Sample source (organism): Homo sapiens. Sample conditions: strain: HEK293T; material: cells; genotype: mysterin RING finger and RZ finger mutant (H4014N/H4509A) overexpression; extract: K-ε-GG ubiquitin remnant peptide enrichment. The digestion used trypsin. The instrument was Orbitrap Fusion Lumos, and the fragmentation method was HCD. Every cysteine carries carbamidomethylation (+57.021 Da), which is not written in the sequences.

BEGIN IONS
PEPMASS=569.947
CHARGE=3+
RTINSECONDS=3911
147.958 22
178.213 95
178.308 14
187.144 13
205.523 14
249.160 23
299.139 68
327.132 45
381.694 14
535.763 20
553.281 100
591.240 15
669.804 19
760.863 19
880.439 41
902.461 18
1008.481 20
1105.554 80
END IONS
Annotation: 880.439 y5; 1008.481 y6; 1105.554 y7; 553.281 y7(2+); 327.132 b2; 299.139 a2
Candidate peptides:
1. YYYIPQYK(+114.04)NWR [very likely]
Modifications: a diglycine remnant of ubiquitin on K8; Calculated monoisotopic mass: 1706.8205 Da; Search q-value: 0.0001; Protein match: NADH dehydrogenase [ubiquinone] 1 alpha subcomplex assembly factor 2 (NDUFAF2, Q8N183); Protein's organism: Homo sapiens; Residues the ladder does not order: Y3-I4, Y7-R11